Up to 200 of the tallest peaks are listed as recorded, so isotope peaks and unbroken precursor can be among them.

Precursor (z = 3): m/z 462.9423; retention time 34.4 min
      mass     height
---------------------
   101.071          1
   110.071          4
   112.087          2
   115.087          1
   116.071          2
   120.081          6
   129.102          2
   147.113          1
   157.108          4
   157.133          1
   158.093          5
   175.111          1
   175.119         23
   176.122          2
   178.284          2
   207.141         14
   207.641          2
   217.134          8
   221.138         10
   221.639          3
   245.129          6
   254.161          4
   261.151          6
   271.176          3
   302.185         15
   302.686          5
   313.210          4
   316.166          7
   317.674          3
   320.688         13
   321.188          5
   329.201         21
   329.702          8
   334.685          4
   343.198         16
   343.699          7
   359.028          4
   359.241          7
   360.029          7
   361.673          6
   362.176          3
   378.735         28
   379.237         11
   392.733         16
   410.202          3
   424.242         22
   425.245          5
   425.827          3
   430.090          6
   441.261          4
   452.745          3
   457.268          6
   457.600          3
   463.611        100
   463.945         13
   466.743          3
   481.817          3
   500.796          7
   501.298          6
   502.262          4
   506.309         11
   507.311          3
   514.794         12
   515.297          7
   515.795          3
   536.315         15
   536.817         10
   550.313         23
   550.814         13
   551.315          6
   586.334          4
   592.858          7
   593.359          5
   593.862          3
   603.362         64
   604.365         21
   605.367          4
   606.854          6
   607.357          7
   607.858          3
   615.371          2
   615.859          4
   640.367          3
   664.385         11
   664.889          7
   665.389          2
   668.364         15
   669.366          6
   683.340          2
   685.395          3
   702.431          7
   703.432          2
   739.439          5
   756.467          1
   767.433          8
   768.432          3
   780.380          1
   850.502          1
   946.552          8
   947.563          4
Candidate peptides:
- RRQPFVPFALR [secure]
Modified residues: none; Monoisotopic mass: 1385.8044 Da; Precursor error: +0.5 ppm; Intensity explained: 54%; Bond coverage: 9 of 10; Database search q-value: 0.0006; From protein: Intermembrane lipid transfer protein VPS13D (VPS13D, Q5THJ4); Position in protein: 2883-2893; Organism: Homo sapiens; Observed mass: 1385.805 Da; Residues whose order the peaks leave open: P4-F5
Interpreted peaks: 603.362 (y5); 175.119 (y1); 550.313 (b9 2+); 424.242 (b3-NH3); 604.365 (y5 isotope); 343.198 (b5 2+); 392.733 (b6 2+); 302.185 (y5 2+); 668.364 (b5-NH3); 550.814 (b9 2+ isotope); 514.794 (b8 2+); 506.309 (y4); 221.138 (b3 2+); 946.552 (y8); 767.433 (b6-NH3); 217.134 (int. PF-CO); 607.357 (b10 2+ isotope); 515.297 (b8 2+ isotope); 702.431 (y6); 316.166 (int. PFA); 359.241 (y3); 343.699 (b5 2+ isotope); 606.854 (b10 2+); 261.151 (b4-NH3 2+); 457.268 (precursor-NH3 3+); 120.081 (Imm-F); 669.366 (b5-NH3 isotope); 551.315 (b9 2+ 2nd isotope); 245.129 (int. PF); 425.245 (b3-NH3 isotope); 158.093 (y1-NH3); 302.686 (y5 2+ isotope); 313.210 (b2); 334.685 (b5-NH3 2+); 947.563 (y8 isotope); 157.108 (b2 2+); 586.334 (y5-NH3); 605.367 (y5 2nd isotope); 615.859 (y10 2+); 221.639 (b3 2+ isotope); 507.311 (y4 isotope); 271.176 (y2-NH3); 685.395 (b5); 515.795 (b8 2+ 2nd isotope); 768.432 (b6-NH3 isotope); 607.858 (b10 2+ 2nd isotope); 457.600 (precursor-NH3 3+ isotope); 176.122 (y1 isotope); 112.087 (Imm-R-NH3); 703.432 (y6 isotope); 101.071 (Imm-Q)

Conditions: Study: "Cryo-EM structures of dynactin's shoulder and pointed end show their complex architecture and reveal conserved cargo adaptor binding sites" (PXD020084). Origin (species): Homo sapiens. Sample conditions: run type: fraction series; material: purified dynactin complex from brain; treatment: BS3 crosslinking; dose: 1.5 mM BS3; time: 2 hours crosslinking at 4 °C; extract: strong cation exchange crosslink enrichment; fraction: SCX fractions 24-27. Digested with trypsin. Data acquired on Orbitrap Fusion Lumos.